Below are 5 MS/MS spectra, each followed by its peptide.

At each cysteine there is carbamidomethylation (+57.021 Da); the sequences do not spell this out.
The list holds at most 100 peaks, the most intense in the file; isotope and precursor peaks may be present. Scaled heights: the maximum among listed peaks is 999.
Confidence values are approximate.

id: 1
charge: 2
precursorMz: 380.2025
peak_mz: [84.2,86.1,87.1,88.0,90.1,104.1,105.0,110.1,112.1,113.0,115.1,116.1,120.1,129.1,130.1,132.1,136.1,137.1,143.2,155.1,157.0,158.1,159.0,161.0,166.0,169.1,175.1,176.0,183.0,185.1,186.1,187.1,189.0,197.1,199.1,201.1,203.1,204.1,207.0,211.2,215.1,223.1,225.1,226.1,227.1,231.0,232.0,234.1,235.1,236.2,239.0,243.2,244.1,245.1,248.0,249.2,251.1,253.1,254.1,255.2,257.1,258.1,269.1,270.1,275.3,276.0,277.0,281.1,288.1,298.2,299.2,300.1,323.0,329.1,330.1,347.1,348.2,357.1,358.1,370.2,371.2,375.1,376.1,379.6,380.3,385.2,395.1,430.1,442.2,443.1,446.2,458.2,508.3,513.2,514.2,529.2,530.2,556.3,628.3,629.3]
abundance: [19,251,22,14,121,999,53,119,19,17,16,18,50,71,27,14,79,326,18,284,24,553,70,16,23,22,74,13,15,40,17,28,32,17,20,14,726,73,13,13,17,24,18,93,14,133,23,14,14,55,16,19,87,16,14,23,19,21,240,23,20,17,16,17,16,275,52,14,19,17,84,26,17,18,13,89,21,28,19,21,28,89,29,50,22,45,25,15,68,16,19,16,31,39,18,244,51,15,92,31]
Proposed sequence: MVSGMVK[Label:13C(6)15N(2)] (0.99)
Formula: C25[13C]6H58N6[15N]2O9S2 | Calculated mass: 758.3910 Da | Precursor mass error: -0.7 ppm | Precursor neutral mass: 758.390 Da
Peak labels: y1-H2O 137.1 | y1 155.1 | a2 203.1 | b2 231.0 | y2-H2O 236.2 | y2 254.1 | a4 347.1 | b4-H2O 357.1 | b4 375.1 | b4 isotope 376.1 | y3 385.2 | y4 442.2 | y4 isotope 443.1 | y5 529.2 | y5 isotope 530.2 | y6 628.3 | y6 isotope 629.3

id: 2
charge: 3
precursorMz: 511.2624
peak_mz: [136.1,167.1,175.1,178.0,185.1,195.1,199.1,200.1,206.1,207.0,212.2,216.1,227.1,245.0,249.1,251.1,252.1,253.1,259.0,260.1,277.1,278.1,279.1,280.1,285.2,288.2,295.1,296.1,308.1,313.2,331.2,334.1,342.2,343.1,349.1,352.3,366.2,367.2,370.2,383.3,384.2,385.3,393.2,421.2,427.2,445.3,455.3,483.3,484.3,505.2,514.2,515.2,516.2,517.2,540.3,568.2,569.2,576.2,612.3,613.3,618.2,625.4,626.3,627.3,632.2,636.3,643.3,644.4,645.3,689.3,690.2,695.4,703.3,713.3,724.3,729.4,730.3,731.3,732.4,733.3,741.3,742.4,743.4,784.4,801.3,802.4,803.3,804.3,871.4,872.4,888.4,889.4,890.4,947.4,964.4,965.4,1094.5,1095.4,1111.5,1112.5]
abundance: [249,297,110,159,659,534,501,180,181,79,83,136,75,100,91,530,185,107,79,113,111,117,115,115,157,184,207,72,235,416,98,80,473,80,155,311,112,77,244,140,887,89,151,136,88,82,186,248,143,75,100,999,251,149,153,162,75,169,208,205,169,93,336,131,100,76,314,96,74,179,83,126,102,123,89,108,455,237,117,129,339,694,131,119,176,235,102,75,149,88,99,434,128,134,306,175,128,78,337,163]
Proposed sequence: IIGHFYASQMAQR[Label:13C(6)15N(4)] (0.99)
Formula: C62[13C]6H104N16[15N]4O18S | Calculated mass: 1530.7641 Da | Precursor mass error: +0.8 ppm | Precursor neutral mass: 1530.765 Da
Peak labels: imm Y 136.1 | y1-H2O 167.1 | y1 185.1 | a2 199.1 | b2 227.1 | y2-H2O 295.1 | y2 313.2 | y3 384.2 | y3 isotope 385.3 | b4 421.2 | b8++ 445.3 | prec-H2O+++ 505.2 | y4 515.2 | y4 isotope 516.2 | a5 540.3 | b5 568.2 | b5 isotope 569.2 | y5-NH3 626.3 | y5-NH3 isotope 627.3 | y5 643.3 | y5 isotope 644.4 | y6 730.3 | y7 801.3 | b7 802.4 | b7 isotope 803.3 | b8-H2O 871.4 | b8-H2O isotope 872.4 | b8 889.4 | b8 isotope 890.4 | y8 964.4 | y8 isotope 965.4 | y9 1111.5 | y9 isotope 1112.5

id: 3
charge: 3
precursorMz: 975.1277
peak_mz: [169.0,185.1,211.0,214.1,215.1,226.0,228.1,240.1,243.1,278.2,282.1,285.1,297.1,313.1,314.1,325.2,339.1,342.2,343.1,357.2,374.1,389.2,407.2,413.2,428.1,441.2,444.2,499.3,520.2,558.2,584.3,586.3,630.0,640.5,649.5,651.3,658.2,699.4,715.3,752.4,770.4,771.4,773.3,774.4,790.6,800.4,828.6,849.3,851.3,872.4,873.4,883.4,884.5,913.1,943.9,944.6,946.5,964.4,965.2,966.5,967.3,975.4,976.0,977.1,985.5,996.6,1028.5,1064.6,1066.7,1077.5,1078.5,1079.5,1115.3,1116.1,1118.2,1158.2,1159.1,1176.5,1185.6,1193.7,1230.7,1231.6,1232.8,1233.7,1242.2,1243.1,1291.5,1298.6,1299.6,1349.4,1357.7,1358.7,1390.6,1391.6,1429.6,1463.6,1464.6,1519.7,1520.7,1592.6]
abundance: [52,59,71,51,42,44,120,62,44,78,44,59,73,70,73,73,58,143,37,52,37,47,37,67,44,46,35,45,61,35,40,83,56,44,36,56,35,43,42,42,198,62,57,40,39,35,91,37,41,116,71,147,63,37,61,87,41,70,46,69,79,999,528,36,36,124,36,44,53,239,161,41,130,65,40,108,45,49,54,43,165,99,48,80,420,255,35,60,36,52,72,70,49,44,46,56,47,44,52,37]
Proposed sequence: VQGGVPAGSDEYEDECPHLIALSSLNR[Label:13C(6)15N(4)] (0.99)
Formula: C117[13C]6H193N31[15N]4O45S | Calculated mass: 2922.3693 Da | Precursor mass error: -2.8 ppm | Precursor neutral mass: 2922.361 Da
Peak labels: y1 185.1 | b2-NH3 211.0 | b2 228.1 | y2-NH3 282.1 | b3 285.1 | a4 314.1 | b4-NH3 325.2 | b4 342.2 | a5 413.2 | b5 441.2 | y4 499.3 | b6-H2O 520.2 | y5 586.3 | y6 699.4 | y7-H2O 752.4 | y7 770.4 | y7 isotope 771.4 | b10-NH3 851.3 | y8 883.4 | y8 isotope 884.5 | y9 996.6 | y17++ 1028.5 | b20++ 1077.5 | y20++ 1158.2 | y21++ 1193.7 | y11 1230.7 | y11 isotope 1231.6 | y22++ 1242.2 | y23++ 1291.5 | y12 1390.6 | y12 isotope 1391.6 | y13 1519.7

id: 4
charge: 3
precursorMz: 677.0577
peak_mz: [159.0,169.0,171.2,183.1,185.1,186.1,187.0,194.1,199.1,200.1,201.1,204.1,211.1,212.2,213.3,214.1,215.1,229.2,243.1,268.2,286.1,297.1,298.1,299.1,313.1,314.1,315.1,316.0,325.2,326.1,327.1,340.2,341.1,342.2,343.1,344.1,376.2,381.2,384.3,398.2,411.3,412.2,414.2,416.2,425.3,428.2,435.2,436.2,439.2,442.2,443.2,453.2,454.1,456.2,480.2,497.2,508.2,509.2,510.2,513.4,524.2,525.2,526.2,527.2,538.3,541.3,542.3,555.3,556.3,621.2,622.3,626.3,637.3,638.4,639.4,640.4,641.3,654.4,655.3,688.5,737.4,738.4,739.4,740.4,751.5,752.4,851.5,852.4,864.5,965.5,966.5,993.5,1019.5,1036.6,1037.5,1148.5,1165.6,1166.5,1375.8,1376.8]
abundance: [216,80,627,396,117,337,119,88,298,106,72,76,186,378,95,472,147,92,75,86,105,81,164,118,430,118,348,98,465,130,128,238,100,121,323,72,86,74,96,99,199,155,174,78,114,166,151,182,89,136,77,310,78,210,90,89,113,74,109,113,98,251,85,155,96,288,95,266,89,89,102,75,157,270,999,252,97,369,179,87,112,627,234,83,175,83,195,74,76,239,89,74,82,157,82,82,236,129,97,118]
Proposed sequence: VVNVELPIEANLVWQLGK[Label:13C(6)15N(2)] (0.99)
Formula: C88[13C]6H153N21[15N]2O26 | Calculated mass: 2028.1499 Da | Precursor mass error: +0.7 ppm | Precursor neutral mass: 2028.151 Da
Peak labels: imm W 159.0 | a2 171.2 | y2-H2O 194.1 | b2 199.1 | y2 212.2 | b3 313.1 | y3 325.2 | y4-H2O 435.2 | y4-NH3 436.2 | y4 453.2 | y4 isotope 454.1 | b9++ 497.2 | b5 541.3 | b5 isotope 542.3 | y5-NH3 622.3 | a6 626.3 | b6-NH3 or b12-H2O++ 637.3 | y5 639.4 | y5 isotope 640.4 | b6 654.4 | b6 isotope 655.3 | y12++ 688.5 | y6 738.4 | y6 isotope 739.4 | b7 751.5 | b7 isotope 752.4 | y7 851.5 | y7 isotope 852.4 | b8 864.5 | y8 965.5 | y8 isotope 966.5 | b9 993.5 | y9-NH3 1019.5 | y9 1036.6 | y9 isotope 1037.5 | y10 1165.6 | y10 isotope 1166.5 | y12 1375.8

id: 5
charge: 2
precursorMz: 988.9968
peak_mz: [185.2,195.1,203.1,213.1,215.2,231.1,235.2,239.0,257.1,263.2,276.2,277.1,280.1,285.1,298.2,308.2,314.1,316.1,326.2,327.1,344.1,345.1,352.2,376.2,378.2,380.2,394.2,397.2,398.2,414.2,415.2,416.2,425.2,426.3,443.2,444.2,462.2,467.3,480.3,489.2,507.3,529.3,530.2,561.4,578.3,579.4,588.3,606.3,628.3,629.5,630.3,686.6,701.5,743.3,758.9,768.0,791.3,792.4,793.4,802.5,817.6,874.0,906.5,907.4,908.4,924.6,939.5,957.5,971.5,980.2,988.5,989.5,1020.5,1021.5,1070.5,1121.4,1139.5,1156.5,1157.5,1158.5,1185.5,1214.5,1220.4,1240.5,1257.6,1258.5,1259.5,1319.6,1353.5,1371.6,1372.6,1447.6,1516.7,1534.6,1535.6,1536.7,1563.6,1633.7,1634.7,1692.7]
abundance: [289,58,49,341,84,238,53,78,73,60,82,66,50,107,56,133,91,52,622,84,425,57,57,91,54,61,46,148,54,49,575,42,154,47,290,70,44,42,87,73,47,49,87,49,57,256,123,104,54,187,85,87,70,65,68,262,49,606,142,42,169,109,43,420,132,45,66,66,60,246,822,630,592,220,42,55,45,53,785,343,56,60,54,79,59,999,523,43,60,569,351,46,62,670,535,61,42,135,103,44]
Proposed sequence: ETLVYLTHLDYVDTER[Label:13C(6)15N(4)] (0.99)
Formula: C82[13C]6H135N17[15N]4O30 | Calculated mass: 1975.9766 Da | Precursor mass error: +1.2 ppm | Precursor neutral mass: 1975.979 Da
Peak labels: y1 185.2 | a2 203.1 | b2-H2O 213.1 | b2 231.1 | y2 314.1 | a3 316.1 | b3-H2O 326.2 | b3 344.1 | y3-H2O 397.2 | y3 415.2 | y3 isotope 416.2 | b4-H2O 425.2 | b4-H2O isotope 426.3 | b4 443.2 | b4 isotope 444.2 | y4 530.2 | a5 578.3 | y9++ 579.4 | b5-H2O 588.3 | b5 606.3 | y10++ 630.3 | y11++ 686.6 | b6-H2O 701.5 | y12++ 768.0 | y6 792.4 | y6 isotope 793.4 | b7-H2O 802.5 | y13++ 817.6 | y14++ 874.0 | y7 907.4 | y7 isotope 908.4 | y15++ 924.6 | b8-H2O 939.5 | b8 957.5 | prec-H2O++ 980.2 | y8 1020.5 | y8 isotope 1021.5 | b9 1070.5 | y9-H2O 1139.5 | y9 1157.5 | y9 isotope 1158.5 | b10 1185.5 | y10-H2O 1240.5 | y10 1258.5 | y10 isotope 1259.5 | y11-H2O 1353.5 | y11 1371.6 | y11 isotope 1372.6 | b12 1447.6 | y12-H2O 1516.7 | y12 1534.6 | y12 isotope 1535.6 | y13 1633.7 | y13 isotope 1634.7

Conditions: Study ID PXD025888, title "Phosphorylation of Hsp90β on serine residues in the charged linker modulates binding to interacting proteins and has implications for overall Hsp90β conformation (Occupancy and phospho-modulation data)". Derived from Homo sapiens. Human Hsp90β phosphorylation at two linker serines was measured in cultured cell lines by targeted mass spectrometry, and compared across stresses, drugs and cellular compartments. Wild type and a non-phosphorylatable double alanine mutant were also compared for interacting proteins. The mass spectrometer used for acquisition was Orbitrap Fusion. The fragment scans are low resolution (about ±0.5 m/z).